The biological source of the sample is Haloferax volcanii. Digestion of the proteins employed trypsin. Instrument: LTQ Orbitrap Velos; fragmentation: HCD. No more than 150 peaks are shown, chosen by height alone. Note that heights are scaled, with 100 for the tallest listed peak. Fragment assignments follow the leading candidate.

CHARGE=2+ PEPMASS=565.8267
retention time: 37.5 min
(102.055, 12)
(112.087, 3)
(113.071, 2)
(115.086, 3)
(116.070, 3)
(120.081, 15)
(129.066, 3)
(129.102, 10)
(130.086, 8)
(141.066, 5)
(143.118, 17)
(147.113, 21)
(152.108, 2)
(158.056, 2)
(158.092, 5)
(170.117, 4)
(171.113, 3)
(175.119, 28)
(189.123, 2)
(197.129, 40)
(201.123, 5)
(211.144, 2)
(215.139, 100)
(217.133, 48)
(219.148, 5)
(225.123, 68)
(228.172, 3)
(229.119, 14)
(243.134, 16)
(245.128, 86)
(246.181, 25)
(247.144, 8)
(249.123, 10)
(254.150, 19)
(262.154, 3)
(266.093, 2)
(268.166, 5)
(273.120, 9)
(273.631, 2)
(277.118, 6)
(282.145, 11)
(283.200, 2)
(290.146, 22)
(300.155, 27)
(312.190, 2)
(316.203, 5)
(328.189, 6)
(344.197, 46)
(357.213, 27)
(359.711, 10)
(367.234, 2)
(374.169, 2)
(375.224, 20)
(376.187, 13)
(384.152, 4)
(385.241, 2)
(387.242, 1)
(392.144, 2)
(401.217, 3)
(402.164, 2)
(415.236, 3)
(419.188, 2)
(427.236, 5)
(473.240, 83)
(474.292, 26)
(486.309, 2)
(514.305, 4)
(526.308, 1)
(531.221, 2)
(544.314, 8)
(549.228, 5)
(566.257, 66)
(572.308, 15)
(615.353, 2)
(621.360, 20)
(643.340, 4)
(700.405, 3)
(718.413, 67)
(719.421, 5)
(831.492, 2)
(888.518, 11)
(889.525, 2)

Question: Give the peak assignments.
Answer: a2 = 215.139, int PF = 245.128, int PFVE = 473.240, b2-H2O = 225.123, y6 = 718.413, int PF-CO = 217.133, int PFV = 344.197, b3 = 300.155, y3-H2O = 357.213, y4 = 474.292, y2 = 246.181, y1 = 147.113, y5 = 621.360, y3 = 375.224, int LG-CO = 143.118, b2 = 243.134, int PFVEV = 572.308, imm(F) = 120.081, int VE = 229.119, int FVE = 376.187, a1 = 102.055, b3-H2O = 282.145, y8 = 888.518, y6^2 = 359.711, y1-H2O = 129.102, y1-NH3 = 130.086, int FV = 247.144, int VEV = 328.189, y6+i = 719.421, int FV-CO = 219.148, int VE-CO = 201.123, int GLP = 268.166, int LG = 171.113, y2-H2O = 228.172, int GLPF = 415.236, y6-H2O = 700.405, y7 = 831.492, y8+i = 889.525, int LP = 211.144

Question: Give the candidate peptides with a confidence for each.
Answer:
1. ELGLPFVEVK: 0.99

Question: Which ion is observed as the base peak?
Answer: mz=215.139; ion=a2; description=the first 2 residues (EL), charge 1+, minus CO

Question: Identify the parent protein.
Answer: ATP-binding protein (JK351_12610, A0A8T5CEP5), residues 241 to 250; number of other genes with the same peptide: 1.

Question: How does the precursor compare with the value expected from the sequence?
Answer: Taking 565.8264 as the calculated m/z, the error equals +0.5 ppm.

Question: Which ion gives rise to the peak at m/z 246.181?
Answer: The identity of the m/z 246.181 peak is y2: the last 2 residues (VK), charge 1+.